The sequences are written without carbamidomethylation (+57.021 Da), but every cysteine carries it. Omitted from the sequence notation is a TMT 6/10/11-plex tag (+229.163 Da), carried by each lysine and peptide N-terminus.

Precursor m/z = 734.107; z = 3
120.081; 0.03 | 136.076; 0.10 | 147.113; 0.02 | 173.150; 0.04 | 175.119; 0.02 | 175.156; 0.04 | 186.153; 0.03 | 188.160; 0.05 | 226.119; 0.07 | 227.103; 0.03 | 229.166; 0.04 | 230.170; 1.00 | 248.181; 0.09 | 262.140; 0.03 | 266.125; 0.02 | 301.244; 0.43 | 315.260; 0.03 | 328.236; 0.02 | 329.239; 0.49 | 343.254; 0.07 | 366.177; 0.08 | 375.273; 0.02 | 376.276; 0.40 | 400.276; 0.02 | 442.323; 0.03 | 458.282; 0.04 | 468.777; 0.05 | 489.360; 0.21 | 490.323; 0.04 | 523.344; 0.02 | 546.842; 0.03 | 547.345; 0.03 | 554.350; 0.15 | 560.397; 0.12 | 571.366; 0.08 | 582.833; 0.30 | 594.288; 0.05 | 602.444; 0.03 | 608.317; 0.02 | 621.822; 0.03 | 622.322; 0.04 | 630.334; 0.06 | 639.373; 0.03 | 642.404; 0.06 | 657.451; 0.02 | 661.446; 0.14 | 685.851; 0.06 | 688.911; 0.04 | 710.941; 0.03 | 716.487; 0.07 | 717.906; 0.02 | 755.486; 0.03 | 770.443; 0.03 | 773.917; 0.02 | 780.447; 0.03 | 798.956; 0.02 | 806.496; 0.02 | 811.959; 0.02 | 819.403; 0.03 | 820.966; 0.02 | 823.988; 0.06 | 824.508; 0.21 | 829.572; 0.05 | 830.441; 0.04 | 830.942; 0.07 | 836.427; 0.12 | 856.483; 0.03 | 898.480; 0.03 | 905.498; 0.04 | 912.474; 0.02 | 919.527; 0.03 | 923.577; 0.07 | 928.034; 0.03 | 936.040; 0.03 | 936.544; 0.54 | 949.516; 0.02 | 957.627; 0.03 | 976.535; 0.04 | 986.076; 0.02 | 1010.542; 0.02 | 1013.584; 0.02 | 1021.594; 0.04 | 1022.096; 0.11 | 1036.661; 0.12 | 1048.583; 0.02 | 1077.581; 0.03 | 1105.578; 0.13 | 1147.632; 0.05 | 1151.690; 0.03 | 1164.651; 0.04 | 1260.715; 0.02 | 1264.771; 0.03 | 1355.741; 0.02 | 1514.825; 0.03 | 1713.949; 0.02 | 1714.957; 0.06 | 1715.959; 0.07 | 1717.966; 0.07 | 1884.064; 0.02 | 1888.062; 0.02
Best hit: VPQPERLDLVYTALK (prob. 99%)
Elemental formula: C96[13C]8H172N22[15N]2O27; Intensity explained: 65%; Bonds covered: 12 of 14; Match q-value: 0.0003; Organism: Homo sapiens; Residues whose order the peaks leave open: P2-Q3, P4-E5
Interpreted peaks:
ion	m/z
immonium Y	136.076
int PQ	226.119
int PE	227.103
intact tag	230.170
a1+	301.244
b1+	329.239
y1+	376.276
b6++	468.777
y2+	489.360
b3+	554.350
y3+	560.397
b8++	582.833
int PQPER	608.317
b9++	639.373
y4+	661.446
b10++	688.911
y10++	710.941
b11++	770.443
b5+	780.447
y5-H2O+	806.496
b12-H2O++	811.959
b12++	820.966
y12++	823.988
y5+	824.508
b13++	856.483
b6-NH3+	919.527
y6+	923.577
y14-NH3++	928.034
b6+	936.544
y7+	1036.661
b8-NH3+	1147.632
y8+	1151.690
b8+	1164.651
b9-NH3+	1260.715
y9+	1264.771

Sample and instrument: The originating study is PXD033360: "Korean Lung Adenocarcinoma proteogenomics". The sample originates from Homo sapiens. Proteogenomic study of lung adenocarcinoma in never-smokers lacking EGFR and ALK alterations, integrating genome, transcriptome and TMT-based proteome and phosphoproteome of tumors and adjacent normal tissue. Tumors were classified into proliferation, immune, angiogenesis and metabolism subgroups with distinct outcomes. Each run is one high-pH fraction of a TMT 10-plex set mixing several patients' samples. Recorded for this sample: material: lung tissue; clinical group: never-smoker lung adenocarcinoma without EGFR or ALK alteration; extract: tryptic peptides, high-pH reversed-phase fraction, global proteome; fraction: 12. Digested with trypsin. Fragmentation was carried out by HCD, with Q Exactive as the instrument.